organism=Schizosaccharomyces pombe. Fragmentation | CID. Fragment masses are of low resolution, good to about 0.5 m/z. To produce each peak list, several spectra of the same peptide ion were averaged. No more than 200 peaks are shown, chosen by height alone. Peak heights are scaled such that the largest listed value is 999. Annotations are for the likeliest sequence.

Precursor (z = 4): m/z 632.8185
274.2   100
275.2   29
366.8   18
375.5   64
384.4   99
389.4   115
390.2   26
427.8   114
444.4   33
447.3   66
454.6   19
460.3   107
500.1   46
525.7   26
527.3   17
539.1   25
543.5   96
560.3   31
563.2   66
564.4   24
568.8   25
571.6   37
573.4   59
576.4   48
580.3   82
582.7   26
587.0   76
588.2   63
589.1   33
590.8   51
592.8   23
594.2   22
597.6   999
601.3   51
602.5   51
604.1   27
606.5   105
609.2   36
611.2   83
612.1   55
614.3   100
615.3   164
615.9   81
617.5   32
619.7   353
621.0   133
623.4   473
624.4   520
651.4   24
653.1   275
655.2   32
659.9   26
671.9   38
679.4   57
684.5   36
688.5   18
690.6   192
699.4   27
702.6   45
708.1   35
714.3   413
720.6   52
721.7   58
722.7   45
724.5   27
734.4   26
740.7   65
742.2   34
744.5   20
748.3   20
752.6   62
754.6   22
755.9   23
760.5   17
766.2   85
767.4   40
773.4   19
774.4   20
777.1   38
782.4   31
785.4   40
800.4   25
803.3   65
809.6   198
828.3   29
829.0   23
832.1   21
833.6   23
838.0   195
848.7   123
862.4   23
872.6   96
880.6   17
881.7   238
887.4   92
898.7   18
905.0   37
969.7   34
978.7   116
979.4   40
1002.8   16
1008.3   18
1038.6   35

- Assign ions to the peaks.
  714.3: b22+++
881.7: y17++
809.6: y15++
838.0: y16++
690.6: b21+++
615.3: b14++
848.7: b18++
978.7: b20++
389.4: y3
427.8: b9++
460.3: y4
606.5: b14-H2O++
274.2: y2
384.4: b8++
543.5: b12++
872.6: y17-H2O++
766.2: y14++
573.4: y5
390.2: y3 isotope
833.6: y7

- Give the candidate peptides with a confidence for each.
  NRPLAGSASGSSSGLHSELM[+15.9949]LADVR (confident, 99%)

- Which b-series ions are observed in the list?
  b8, b9, b12, b14, b18, b20, b21 and b22.

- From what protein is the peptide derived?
  Serine/threonine-protein kinase sck1 (sck1, P50530), residues 192 to 216.

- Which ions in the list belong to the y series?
  y2, y3, y4, y5, y7, y14, y15, y16 and y17.